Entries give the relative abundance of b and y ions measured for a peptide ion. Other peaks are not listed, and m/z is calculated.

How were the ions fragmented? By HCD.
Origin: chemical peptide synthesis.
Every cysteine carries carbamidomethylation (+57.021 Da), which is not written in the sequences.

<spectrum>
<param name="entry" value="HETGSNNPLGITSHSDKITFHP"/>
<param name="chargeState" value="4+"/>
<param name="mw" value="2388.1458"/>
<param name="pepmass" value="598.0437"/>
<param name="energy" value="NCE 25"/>
<mz_values>116.0706 253.1295 267.1088 368.1565 370.6516 419.1779 425.1779 475.7200 504.2307 512.2100 550.6264 584.7909 588.6407 626.2529 635.3148 691.8568 708.3554 720.3675 740.2958 758.7014 776.9095 825.4359 888.4190</mz_values>
<intensity_values>62 17 25 14 176 245 18 48 19 25 337 56 40 152 113 83 25 1000 494 31 214 351 18</intensity_values>
<label>"y1" "y2" "b2" "b3" "b7^2" "b8^2" "b4" "b9^2" "b10^2" "b5" "y15^3" "y10^2" "y16^3" "b6" "y11^2" "y12^2" "y20^3" "y13^2" "b7" "b21^3" "y14^2" "y15^2" "b17^2"</label>
</spectrum>

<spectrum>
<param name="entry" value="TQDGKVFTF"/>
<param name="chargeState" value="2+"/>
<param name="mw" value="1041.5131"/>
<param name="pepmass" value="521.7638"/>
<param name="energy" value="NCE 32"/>
<mz_values>166.0863 230.1135 267.1339 345.1405 388.7005 402.1619 414.2024 530.2569 629.3253 641.3657 698.3872 776.3937 813.4141 877.4414 941.4727</mz_values>
<intensity_values>1000 747 547 116 24 24 45 68 122 46 232 177 776 82 27</intensity_values>
<label>"y1" "b2" "y2" "b3" "b7^2" "b4" "y3" "b5" "b6" "y5" "y6" "b7" "y7" "b8" "y8"</label>
</spectrum>

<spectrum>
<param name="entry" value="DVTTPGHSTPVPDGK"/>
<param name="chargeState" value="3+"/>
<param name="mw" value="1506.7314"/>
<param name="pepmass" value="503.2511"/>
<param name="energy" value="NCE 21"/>
<mz_values>204.1343 208.6106 215.1026 306.6712 316.1503 319.1612 416.2140 448.7090 469.2405 497.7513 546.2776 546.7697 596.8015 612.3351 647.3253 713.3828 800.4149 896.4108 937.4738 994.4952 1091.5480 1092.5320</mz_values>
<intensity_values>33 1 227 13 34 1 41 5 9 9 378 202 169 34 1000 6 8 5 2 1 13 8</intensity_values>
<label>"y2" "y4^2" "b2" "y6^2" "b3" "y3" "y4" "b9^2" "y9^2" "y10^2" "y11^2" "b11^2" "y12^2" "y6" "y13^2" "y7" "y8" "b9" "y9" "y10" "y11" "b11"</label>
</spectrum>

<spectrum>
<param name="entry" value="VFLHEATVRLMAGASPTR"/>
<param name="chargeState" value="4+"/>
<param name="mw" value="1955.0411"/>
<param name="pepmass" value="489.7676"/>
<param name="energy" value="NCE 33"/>
<mz_values>175.1190 187.1133 230.6293 247.1441 276.1666 373.2194 456.9201 460.2514 497.2871 531.2885 532.9473 570.6420 579.8242 583.8376 588.3100 619.6649 626.3297 630.3481 649.3579 659.3471 665.8666 684.8765 713.3872 730.3879 748.9058 790.3876 798.9174</mz_values>
<intensity_values>328 208 66 145 139 654 107 253 72 126 676 81 94 102 119 113 74 207 136 104 554 135 244 1000 39 103 366</intensity_values>
<label>"y1" "y3^2" "y4^2" "b2" "y2" "y3" "b12^3" "y4" "b4" "y5" "y15^3" "y16^3" "y11^2" "b10^2" "y6" "y17^3" "b5" "y12^2" "b11^2" "y7" "y13^2" "b12^2" "b13^2" "y14^2" "b14^2" "y8" "y15^2"</label>
</spectrum>

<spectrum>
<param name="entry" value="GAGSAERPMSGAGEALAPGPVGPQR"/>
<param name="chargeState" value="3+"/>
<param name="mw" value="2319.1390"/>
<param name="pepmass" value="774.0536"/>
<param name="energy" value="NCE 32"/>
<mz_values>175.1190 327.1901 404.2272 439.7458 457.2518 629.3002 629.7776 653.3729 665.2962 710.3944 807.4471 857.3934 878.4843 944.4254 1129.5055 1329.5852 1513.7064</mz_values>
<intensity_values>41 93 206 43 92 46 160 72 132 121 1000 31 207 42 32 92 58</intensity_values>
<label>"y1" "y6^2" "y8^2" "y9^2" "y4" "b7" "b14^2" "y6" "b15^2" "y7" "y8" "b9" "y9" "b10" "b13" "b15" "b17"</label>
</spectrum>

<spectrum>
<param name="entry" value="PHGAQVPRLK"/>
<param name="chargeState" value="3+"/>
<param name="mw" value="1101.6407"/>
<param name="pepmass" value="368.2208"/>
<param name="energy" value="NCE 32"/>
<mz_values>146.5739 147.1128 182.0924 235.1190 246.1217 257.1790 260.1969 292.1404 306.7132 363.1775 370.7425 406.2610 416.2980 422.2328 434.7718 478.7749 491.2361 503.3012 513.3508 590.3045 612.4191 740.4777 811.5148 868.5363</mz_values>
<intensity_values>2 31 15 258 52 88 23 48 4 129 5 7 38 8 21 2 191 88 1000 8 100 49 26 73</intensity_values>
<label>"b3^2" "y1" "b4^2" "b2" "b5^2" "y4^2" "y2" "b3" "y5^2" "b4" "y6^2" "y7^2" "y3" "b8^2" "y8^2" "b9^2" "b5" "y9^2" "y4" "b6" "y5" "y6" "y7" "y8"</label>
</spectrum>

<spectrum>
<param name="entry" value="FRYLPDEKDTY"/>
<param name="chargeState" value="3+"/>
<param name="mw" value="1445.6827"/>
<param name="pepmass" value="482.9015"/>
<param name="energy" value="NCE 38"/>
<mz_values>182.0812 234.1237 283.1288 304.1768 434.1902 467.2401 526.2507 580.3242 582.7878 633.3117 655.2933 770.3203 792.4039 867.3730 921.4465</mz_values>
<intensity_values>315 30 72 1000 124 859 177 792 27 22 104 170 279 88 82</intensity_values>
<label>"y1" "b3^2" "y2" "b2" "y7^2" "b3" "y4" "b4" "b9^2" "b10^2" "y5" "y6" "b6" "y7" "b7"</label>
</spectrum>

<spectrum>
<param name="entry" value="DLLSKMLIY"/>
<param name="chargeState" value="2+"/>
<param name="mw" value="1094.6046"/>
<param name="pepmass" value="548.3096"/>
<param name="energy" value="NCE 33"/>
<mz_values>182.0812 229.1183 295.1652 342.2024 344.6885 401.2306 408.2493 429.2344 434.2541 557.3293 667.3848 688.3698 754.4167 801.4539 867.5009 914.5380</mz_values>
<intensity_values>1000 582 160 129 7 49 9 76 8 66 57 210 199 385 149 83</intensity_values>
<label>"y1" "b2" "y2" "b3" "b6^2" "b7^2" "y3" "b4" "y7^2" "b5" "y5" "b6" "y6" "b7" "y7" "b8"</label>
</spectrum>

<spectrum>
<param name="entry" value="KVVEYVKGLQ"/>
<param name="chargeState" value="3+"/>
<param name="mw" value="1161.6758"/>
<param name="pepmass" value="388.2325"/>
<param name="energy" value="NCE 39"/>
<mz_values>147.0764 228.1707 260.1605 317.1819 327.2391 445.2769 452.2686 456.2816 544.3453 619.3450 718.4134</mz_values>
<intensity_values>1000 519 162 42 565 702 37 322 182 260 150</intensity_values>
<label>"y1" "b2" "y2" "y3" "b3" "y4" "b8^2" "b4" "y5" "b5" "b6"</label>
</spectrum>

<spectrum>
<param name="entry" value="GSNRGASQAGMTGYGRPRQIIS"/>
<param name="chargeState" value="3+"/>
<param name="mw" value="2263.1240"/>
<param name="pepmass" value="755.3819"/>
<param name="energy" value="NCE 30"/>
<mz_values>106.0499 145.0608 219.1339 415.1992 415.2048 443.7099 509.2302 559.7540 573.8226 713.4304 718.3774 753.8959 758.3540 776.3577 817.9252 861.4412 886.4126 896.9598 902.9346 925.4705 1017.4531 1175.5222</mz_values>
<intensity_values>82 78 205 405 405 124 164 164 129 740 192 290 159 712 131 670 471 285 143 1000 186 139</intensity_values>
<label>"y1" "b2" "y2" "b9^2" "b4" "b10^2" "b11^2" "b12^2" "y10^2" "y6" "y13^2" "y14^2" "b8" "b16^2" "y15^2" "y16^2" "b10" "y17^2" "b18^2" "y18^2" "b11" "b13"</label>
</spectrum>